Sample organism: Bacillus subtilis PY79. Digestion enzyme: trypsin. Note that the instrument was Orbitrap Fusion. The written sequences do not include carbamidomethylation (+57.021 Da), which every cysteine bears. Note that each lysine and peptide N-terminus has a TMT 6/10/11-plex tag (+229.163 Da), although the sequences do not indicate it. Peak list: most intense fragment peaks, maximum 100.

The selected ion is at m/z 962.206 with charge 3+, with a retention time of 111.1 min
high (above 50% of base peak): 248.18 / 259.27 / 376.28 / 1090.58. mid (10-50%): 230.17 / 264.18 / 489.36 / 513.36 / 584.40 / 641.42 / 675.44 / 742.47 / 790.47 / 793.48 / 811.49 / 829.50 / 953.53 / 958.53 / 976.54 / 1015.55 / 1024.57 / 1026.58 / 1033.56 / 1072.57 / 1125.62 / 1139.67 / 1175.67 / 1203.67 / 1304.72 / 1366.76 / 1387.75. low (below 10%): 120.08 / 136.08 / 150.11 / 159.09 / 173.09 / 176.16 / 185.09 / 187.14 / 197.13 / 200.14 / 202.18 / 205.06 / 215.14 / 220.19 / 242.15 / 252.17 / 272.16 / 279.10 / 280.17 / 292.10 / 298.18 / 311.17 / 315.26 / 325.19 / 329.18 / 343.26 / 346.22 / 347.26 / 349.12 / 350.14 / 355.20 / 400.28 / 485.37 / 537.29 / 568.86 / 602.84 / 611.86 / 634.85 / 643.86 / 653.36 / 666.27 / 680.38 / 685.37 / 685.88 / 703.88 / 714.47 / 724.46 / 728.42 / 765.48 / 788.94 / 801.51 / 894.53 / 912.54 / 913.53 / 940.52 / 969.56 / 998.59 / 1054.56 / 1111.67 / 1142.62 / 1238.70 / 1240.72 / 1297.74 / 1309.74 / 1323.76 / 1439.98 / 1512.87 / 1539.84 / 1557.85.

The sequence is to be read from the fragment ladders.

Neutral mass 2883.596 Da (precursor m/z 962.206, 3+).

y series (read from the C-terminus; start 19.018, water plus a proton):
y1 376.28: +357.26 = K(+229.16)
y2 489.36: +113.08 = L/I
y3 675.44: +186.08 = W
y4 790.47: +115.03 = D
y5 953.53: +163.06 = Y
y6 1024.57: +71.04 = A
y7 1125.62: +101.05 = T
y8 1238.70: +113.08 = L/I
y9 1309.74: +71.04 = A
y10 1366.76: +57.02 = G
MH+ exceeds the last y ion by 1517.84, corresponding to a gap (residues unknown)

b series read N-terminus first; origin at a proton (1.007):
b1 343.26: +342.25 = L/I with the terminal +229.16
b2 400.28: +57.02 = G
b3 513.36: +113.08 = L/I
b4 584.40: +71.04 = A
b5 641.42: +57.02 = G
b6 742.47: +101.05 = T
b7 829.50: +87.03 = S
b8 976.54: +147.04 = M(+15.99)
b9 1033.56: +57.02 = G
b10 1090.58: +57.02 = G
b11 1203.67: +113.09 = L/I
b12 1304.72: +101.05 = T

Across the two ladders, b 1304.72 to the complement of y 1366.76: 214.13 = possibly L/I + T

Result: LGLAGTSM(+15.99)GGLT(214.13 Da)GALTAYDWLK, incomplete where a mass is shown. L = Leu or Ile.

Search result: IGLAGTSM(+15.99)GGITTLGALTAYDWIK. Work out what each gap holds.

Gap 214.13 -> TL (214.132)
Calculated mass 2883.582 Da; observed 2883.596 Da.

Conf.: 90%
Ions assigned:
376.28  y(1)
489.36  y(2)
675.44  y(3)
790.47  y(4)
953.53  y(5)
1024.57  y(6)
1125.62  y(7)
1238.70  y(8)
1309.74  y(9)
1366.76  y(10)
343.26  b(1)
400.28  b(2)
513.36  b(3)
584.40  b(4)
641.42  b(5)
742.47  b(6)
829.50  b(7)
976.54  b(8)
1033.56  b(9)
1090.58  b(10)
1203.67  b(11)
1304.72  b(12)
724.46  b(6)-18
811.49  b(7)-18
912.54  b(8)-64
958.53  b(8)-18
969.56  b(9)-64
1015.55  b(9)-18
1026.58  b(10)-64
1072.57  b(10)-18
1139.67  b(11)-64
1240.72  b(12)-64
1387.75  b(13)-18
1557.85  b(15)-18
315.26  a(1)
485.37  a(3)
714.47  a(6)
801.51  a(7)
1175.67  a(11)
173.09  int TA
187.14  int IT-28
197.13  int IT-18
205.06  int M(+15.99)G
215.14  int IT
242.15  int GLA
272.16  int GIT
279.10  int YD
292.10  int SM(+15.99)G
329.18  int GGIT
349.12  int SM(+15.99)GG
350.14  int AYD
136.08  imm(Y)
159.09  imm(W)
230.17  intact tag